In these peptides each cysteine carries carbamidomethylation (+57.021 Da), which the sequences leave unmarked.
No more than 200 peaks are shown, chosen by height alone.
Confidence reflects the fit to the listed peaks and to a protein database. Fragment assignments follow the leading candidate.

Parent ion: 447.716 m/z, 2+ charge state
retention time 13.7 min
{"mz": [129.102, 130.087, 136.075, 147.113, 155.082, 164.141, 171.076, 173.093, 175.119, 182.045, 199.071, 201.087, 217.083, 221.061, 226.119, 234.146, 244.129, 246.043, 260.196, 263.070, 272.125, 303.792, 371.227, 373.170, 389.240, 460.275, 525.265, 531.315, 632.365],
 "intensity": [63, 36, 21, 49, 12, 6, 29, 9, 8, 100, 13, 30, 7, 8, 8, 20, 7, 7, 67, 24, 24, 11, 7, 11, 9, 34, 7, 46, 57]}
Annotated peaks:
* 147.113 = y1
* 260.196 = y2
* 389.240 = y3
* 460.275 = y4
* 531.315 = y5
* 632.365 = y6
* 263.070 = b2
* 129.102 = y1-H2O
* 130.087 = y1-NH3
* 371.227 = y3-H2O
* 199.071 = b2-CH4SO
* 155.082 = int TA-H2O
* 173.093 = int TA
* 201.087 = int AE
* 226.119 = int TAA-H2O
* 244.129 = int TAA
* 272.125 = int AAE
* 373.170 = int TAAE
Best hit: DM(ox)TAAELK
ID confidence: 99%
Could also be: none in contention
PTMs: oxidation on M2
Chemical formula: C36H63N9O15S
Monoisotopic mass: 893.4164 Da
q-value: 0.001
Organism: Escherichia coli

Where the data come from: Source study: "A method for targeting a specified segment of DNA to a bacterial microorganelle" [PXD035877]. Taxon: Escherichia coli. Experimental condition: strain: JW0336 (Keio collection, lacI deletion); material: affinity-purified Pdu microcompartments; treatment: L-arabinose induction; dose: 0.4% L-arabinose; time: 1 h induction; medium: M9 minimal medium with 0.2% glucose; extract: SDS-PAGE gel band tryptic digest; method: nanoLC C18, solariX XR FT-ICR, HCD MS/MS. The proteins underwent trypsin digestion. MS/MS fragmentation: HCD.